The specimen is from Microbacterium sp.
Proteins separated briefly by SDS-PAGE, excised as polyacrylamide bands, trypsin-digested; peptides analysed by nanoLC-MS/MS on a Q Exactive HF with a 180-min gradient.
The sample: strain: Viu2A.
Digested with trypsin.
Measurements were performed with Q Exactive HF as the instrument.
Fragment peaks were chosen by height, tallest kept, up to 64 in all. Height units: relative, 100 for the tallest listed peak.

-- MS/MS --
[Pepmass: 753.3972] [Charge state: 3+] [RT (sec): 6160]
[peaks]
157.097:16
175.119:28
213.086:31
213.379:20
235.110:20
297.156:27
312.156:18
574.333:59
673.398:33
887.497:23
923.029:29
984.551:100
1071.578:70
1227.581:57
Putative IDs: {"LSGEAFGAGQLGVSPDVVSQIAR": "strong"}
PTMs: none
Bond coverage: 6 of 22
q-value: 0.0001
Observed mass: 2257.170 Da
Residues the ladder does not order: L1-V13, D16-V17, S19-A22
Ion assignments:
m/z 984.551: y9+
m/z 1071.578: y10+
m/z 574.333: y5+
m/z 673.398: y6+
m/z 213.086: int(PD)
m/z 175.119: y1+
m/z 887.497: y8+
m/z 312.156: int(PDV)
m/z 157.097: int(GV)